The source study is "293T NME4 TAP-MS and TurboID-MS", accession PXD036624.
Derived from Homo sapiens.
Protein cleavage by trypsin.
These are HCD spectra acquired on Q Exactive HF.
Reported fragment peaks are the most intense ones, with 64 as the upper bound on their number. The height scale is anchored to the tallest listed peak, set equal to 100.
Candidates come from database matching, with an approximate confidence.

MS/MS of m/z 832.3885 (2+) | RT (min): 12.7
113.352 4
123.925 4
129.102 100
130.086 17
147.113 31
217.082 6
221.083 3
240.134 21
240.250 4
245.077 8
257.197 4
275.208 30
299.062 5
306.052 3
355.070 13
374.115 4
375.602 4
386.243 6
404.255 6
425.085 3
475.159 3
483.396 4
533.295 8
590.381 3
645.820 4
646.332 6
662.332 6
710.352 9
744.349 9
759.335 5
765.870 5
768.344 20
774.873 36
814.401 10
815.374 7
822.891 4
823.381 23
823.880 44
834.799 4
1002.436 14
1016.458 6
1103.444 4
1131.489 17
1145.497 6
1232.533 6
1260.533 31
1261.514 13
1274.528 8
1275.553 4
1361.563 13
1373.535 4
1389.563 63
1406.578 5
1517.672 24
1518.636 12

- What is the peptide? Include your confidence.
  N(+0.98)EETLREEEEEKK
Posterior probability: 99%

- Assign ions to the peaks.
  129.10 [y1-H2O] | 1389.56 [b11] | 823.88 [p-NH3 2+] | 774.87 [y12 2+] | 147.11 [y1] | 1260.53 [b10] | 275.21 [y2] | 1517.67 [b12] | 823.38 [p-H2O 2+] | 130.09 [y1-NH3] | 1131.49 [b9] | 1002.44 [b8] | 1361.56 [a11] | 744.35 [b6] | 710.35 [y11 2+] | 245.08 [b2] | 533.30 [y4] | 662.33 [y5] | 404.26 [y3] | 217.08 [a2] | 386.24 [y3-H2O] | 1232.53 [a10] | 765.87 [y12-H2O 2+] | 759.34 [b12 2+] | 257.20 [y2-H2O] | 374.12 [b3] | 645.82 [y10 2+] | 475.16 [b4]

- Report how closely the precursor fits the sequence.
  Theory gives m/z 832.3865; the error is then +2.4 ppm.

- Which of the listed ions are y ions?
  y1, y2, y3, y4, y5, y10, y11 and y12.

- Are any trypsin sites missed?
  Count: 2. Location: after R6 and K12.

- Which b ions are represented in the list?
  b2, b3, b4, b6, b8, b9, b10, b11 and b12.